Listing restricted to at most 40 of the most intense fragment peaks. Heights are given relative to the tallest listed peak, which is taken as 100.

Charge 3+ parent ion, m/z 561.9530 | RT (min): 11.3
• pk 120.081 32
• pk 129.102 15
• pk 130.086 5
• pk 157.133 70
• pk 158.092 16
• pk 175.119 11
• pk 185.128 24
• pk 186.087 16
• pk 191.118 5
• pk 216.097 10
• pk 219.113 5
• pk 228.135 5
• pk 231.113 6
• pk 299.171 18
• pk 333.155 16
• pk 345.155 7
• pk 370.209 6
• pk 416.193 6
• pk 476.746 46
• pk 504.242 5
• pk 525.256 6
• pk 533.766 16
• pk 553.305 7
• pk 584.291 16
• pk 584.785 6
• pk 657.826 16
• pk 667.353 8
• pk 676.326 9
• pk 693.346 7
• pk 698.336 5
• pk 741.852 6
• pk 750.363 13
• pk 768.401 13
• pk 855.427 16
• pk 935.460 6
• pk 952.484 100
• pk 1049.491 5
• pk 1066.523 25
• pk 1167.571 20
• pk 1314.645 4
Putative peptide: AINAFTNPSTNSYKR, secure
Molecular formula: C73H114N22O24 | Calculated mass: 1682.8376 Da | Error: -0.3 ppm | Cleavages seen: 11 of 14 | Observed mass: 1682.837 Da
What each peak is: immonium F (120.081); a2 (157.133); y1-NH3 (158.092); y1 (175.119); b2 (185.128); internal NA (186.087); internal AF-CO (191.118); internal TN (216.097); internal AF (219.113); internal IN (228.135); b3 (299.171); internal NAF (333.155); b4 (370.209); y8^2+ (476.746); y9-NH3^2+ (525.256); y9^2+ (533.766); y4 (553.305); y10^2+ (584.291); y11^2+ (657.826); y5 (667.353); y12^2+ (693.346); y13-NH3^2+ (741.852); y13^2+ (750.363); y6 (768.401); y7 (855.427); y8-NH3 (935.460); y8 (952.484); y9-NH3 (1049.491); y9 (1066.523); y10 (1167.571); y11 (1314.645)

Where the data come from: The sample: organism: unclassified Chromatiaceae bacterium; strain: isolate SS13; material: cells. Digestion: trypsin. The data come from Q Exactive HF.